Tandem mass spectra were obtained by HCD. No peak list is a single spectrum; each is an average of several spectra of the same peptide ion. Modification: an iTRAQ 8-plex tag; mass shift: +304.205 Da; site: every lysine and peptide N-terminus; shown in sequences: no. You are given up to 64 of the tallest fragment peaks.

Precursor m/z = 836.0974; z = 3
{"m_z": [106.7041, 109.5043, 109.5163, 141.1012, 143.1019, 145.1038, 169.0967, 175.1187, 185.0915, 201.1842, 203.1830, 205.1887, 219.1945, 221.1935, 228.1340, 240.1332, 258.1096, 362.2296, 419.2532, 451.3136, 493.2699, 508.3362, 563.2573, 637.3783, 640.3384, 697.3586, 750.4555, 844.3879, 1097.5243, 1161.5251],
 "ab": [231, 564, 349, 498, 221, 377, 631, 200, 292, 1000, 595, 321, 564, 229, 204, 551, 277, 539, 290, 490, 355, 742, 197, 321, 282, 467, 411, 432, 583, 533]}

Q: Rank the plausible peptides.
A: GMFGM(ox)TTDPAAVQELEGK [almost certain]

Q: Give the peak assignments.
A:
- y1+, 451.3136
- y2+, 508.3362
- y3+, 637.3783
- y4+, 750.4555
- b1+, 362.2296
- b2+, 493.2699
- b3+, 640.3384
- b4+, 697.3586
- b5+, 844.3879
- b8+, 1161.5251
- b8-CH4SO+, 1097.5243
- PAA internal, 240.1332